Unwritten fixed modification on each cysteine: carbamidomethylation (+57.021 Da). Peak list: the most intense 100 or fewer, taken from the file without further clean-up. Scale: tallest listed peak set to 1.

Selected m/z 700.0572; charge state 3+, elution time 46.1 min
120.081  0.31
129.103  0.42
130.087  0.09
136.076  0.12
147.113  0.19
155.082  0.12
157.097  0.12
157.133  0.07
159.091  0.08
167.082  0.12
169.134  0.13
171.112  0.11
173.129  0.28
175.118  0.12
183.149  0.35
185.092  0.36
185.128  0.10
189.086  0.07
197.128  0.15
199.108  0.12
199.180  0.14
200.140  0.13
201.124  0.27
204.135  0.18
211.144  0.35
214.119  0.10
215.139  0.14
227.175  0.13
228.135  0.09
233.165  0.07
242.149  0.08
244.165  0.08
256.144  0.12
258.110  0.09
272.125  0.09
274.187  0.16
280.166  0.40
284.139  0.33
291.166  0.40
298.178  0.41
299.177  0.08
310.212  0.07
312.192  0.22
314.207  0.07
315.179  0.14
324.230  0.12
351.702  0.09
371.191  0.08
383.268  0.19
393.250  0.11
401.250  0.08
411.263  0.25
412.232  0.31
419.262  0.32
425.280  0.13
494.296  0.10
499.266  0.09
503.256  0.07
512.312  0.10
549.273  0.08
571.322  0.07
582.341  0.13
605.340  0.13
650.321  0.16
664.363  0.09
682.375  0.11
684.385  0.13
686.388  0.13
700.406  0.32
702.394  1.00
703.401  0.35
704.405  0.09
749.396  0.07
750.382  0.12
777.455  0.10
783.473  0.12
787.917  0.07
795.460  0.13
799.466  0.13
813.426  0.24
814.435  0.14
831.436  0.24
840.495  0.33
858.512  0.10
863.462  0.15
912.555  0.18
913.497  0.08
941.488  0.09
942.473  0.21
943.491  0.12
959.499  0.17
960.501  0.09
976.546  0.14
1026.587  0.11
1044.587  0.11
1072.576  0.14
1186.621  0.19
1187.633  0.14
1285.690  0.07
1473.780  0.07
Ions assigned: {"147.113": "y1 +K", "204.135": "y2 +G", "291.166": "y3 +S", "419.262": "y4 +K", "605.340": "y5 +W", "702.394": "y6 +P", "351.702": "y6++", "831.436": "y7 +E", "959.499": "y8 +Q", "1072.576": "y9 +L", "1186.621": "y10 +N", "1285.690": "y11 +V", "1473.780": "y13 +ST", "787.917": "y14++ +T", "211.144": "b2 +LP", "298.178": "b3 +S", "411.263": "b4 +I", "1026.587": "b10", "129.103": "y1-H2O", "130.087": "y1-NH3", "401.250": "y4-H2O", "684.385": "y6-H2O", "813.426": "y7-H2O", "941.488": "y8-H2O", "942.473": "y8-NH3", "280.166": "b3-H2O", "393.250": "b4-H2O", "795.460": "b8-H2O", "183.149": "a2", "383.268": "a4", "157.097": "PS-CO internal", "167.082": "PS-H2O internal", "173.129": "SI-CO internal", "185.092": "PS internal", "189.086": "TS internal", "197.128": "LT-H2O internal", "199.180": "IL-CO internal", "200.140": "NL-CO internal", "201.124": "SI internal", "214.119": "VN internal", "215.139": "LT internal", "227.175": "IL internal", "228.135": "NL internal", "242.149": "LQ internal", "256.144": "PW-CO internal", "258.110": "QE internal", "284.139": "PW internal", "314.207": "SIL internal", "371.191": "LQE internal", "412.232": "PWK internal", "499.266": "PWKS internal", "512.312": "PSILT internal", "159.091": "W immonium", "703.401": "y6 M+1", "704.405": "y6 M+2", "814.435": "y7-H2O M+1", "960.501": "y8 M+1", "1187.633": "y10 M+1"}
Putative IDs:
#1 LPSILTSTVNLQEPWKSGK (almost certain, 99%)
Molecular formula: C95H156N24O29
Theoretical neutral mass: 2097.1470 Da
Cleavages seen: 16 of 18
Neutral mass: 2097.150 Da
Stretches of unproven order: L1-P2, S7-T8

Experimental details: Sample conditions: run type: standard. Precursor fragmentation: HCD. Origin: chemical peptide synthesis.